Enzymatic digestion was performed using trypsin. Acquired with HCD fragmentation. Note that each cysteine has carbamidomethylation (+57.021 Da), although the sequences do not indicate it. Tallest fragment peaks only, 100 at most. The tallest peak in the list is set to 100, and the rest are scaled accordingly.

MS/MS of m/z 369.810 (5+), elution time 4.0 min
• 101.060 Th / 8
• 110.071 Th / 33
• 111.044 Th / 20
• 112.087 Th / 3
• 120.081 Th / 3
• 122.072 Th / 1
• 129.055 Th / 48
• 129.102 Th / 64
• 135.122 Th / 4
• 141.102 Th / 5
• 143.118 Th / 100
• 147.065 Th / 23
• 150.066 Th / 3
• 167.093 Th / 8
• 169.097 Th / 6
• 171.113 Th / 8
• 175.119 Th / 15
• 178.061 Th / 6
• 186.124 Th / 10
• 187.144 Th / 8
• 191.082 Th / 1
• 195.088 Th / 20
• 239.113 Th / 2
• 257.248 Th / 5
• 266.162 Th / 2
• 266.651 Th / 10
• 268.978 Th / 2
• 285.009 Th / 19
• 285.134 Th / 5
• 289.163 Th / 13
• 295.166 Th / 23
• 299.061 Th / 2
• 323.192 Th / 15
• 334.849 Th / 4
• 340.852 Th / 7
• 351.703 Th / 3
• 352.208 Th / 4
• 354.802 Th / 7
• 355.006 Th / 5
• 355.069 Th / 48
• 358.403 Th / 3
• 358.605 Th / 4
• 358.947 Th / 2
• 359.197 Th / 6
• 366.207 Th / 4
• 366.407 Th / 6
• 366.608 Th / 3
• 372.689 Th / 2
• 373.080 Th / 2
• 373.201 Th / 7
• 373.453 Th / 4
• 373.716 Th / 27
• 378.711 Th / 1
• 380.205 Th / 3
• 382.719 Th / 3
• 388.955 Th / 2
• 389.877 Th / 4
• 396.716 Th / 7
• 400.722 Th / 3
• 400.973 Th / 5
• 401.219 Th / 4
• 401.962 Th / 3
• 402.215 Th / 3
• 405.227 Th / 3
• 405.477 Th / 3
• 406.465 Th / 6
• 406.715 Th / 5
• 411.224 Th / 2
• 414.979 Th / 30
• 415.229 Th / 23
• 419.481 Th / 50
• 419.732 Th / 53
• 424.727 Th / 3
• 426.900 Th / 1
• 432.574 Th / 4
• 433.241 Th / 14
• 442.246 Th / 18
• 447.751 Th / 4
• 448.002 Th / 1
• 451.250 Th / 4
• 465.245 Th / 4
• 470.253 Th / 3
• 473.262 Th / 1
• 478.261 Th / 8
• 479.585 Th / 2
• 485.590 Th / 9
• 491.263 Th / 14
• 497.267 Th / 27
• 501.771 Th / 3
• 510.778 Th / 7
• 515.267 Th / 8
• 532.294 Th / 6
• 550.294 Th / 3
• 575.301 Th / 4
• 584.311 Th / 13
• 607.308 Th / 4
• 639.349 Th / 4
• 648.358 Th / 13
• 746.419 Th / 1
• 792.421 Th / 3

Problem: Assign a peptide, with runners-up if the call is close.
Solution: GLGKGHKFHHTIGGSRR
Posterior probability: 0.99

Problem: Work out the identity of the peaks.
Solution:
- H immonium, 110.071
- R-NH3 immonium, 112.087
- F immonium, 120.081
- a2, 143.118
- b2, 171.113
- y1, 175.119
- y5^2, 266.651
- y8^3, 295.166
- y6^2, 323.192
- y9^3, 340.852
- y16^5, 358.403
- y16^5 13C, 358.605
- precursor-H2O^5, 366.207
- precursor-H2O^5 13C, 366.407
- precursor-H2O^5 13C2, 366.608
- y7^2, 373.716
- internal GKGH, 380.205
- y10^3, 389.877
- y11^3, 432.574
- y8-H2O^2, 433.241
- y8^2, 442.246
- internal GHKF, 470.253
- y12^3, 478.261
- y13^3, 497.267
- y9-H2O^2, 501.771
- y9^2, 510.778
- y5-NH3, 515.267
- y5, 532.294
- b10^2, 550.294
- y10-H2O^2, 575.301
- y10^2, 584.311
- y11-H2O^2, 639.349
- y11^2, 648.358
- y7, 746.419